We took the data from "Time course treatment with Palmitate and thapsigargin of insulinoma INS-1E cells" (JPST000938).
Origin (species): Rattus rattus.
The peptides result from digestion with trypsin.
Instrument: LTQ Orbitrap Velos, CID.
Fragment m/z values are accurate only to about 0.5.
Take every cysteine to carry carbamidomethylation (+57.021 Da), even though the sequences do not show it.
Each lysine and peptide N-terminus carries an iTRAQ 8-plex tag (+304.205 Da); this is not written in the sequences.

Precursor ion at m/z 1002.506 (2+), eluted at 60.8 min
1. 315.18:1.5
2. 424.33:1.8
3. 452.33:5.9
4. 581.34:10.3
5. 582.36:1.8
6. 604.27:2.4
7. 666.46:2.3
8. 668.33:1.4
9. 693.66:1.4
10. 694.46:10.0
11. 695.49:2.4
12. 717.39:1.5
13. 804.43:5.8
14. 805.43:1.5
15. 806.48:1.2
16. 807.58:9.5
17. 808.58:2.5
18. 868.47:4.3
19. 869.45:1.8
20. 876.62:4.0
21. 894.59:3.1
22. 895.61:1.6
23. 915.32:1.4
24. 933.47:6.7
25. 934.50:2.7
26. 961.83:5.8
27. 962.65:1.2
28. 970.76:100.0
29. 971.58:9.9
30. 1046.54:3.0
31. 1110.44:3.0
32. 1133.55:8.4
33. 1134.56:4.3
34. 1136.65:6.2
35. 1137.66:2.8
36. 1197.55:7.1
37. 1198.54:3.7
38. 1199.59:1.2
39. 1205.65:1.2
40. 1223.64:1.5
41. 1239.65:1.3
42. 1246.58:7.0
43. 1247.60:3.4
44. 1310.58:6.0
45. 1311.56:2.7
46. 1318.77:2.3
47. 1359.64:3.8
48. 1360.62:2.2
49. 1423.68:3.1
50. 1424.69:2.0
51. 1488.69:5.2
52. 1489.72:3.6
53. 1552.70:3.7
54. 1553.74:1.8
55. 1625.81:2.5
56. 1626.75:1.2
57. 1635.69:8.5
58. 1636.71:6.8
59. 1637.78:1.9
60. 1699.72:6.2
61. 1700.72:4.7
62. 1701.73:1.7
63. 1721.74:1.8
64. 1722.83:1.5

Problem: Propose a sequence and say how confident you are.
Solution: FEILSLESLCEGM[Oxidation]R (confidence 99%)

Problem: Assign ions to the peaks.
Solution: {"424.33": "a(1)", "452.33": "b(1)", "581.34": "b(2)", "582.36": "b(2) isotope", "666.46": "a(3)", "668.33": "y(5)", "694.46": "b(3)", "695.49": "b(3) isotope", "807.58": "b(4)", "808.58": "b(4) isotope", "868.47": "y(7)", "869.45": "y(7) isotope", "876.62": "b(5)-H2O", "894.59": "b(5)", "895.61": "b(5) isotope", "1110.44": "y(9)", "1136.65": "b(7)", "1137.66": "b(7) isotope", "1197.55": "y(10)", "1198.54": "y(10) isotope", "1205.65": "b(8)-H2O", "1310.58": "y(11)", "1311.56": "y(11) isotope", "1318.77": "b(9)-H2O", "1423.68": "y(12)", "1424.69": "y(12) isotope", "1552.70": "y(13)", "1553.74": "y(13) isotope", "1625.81": "b(11)", "1626.75": "b(11) isotope"}

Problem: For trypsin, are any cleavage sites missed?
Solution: None were missed.

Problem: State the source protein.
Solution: Protein RRP5 homolog (Pdcd11, D3ZNI3, Rattus norvegicus), residues 72 to 85; it is shared, with other genes numbering 1.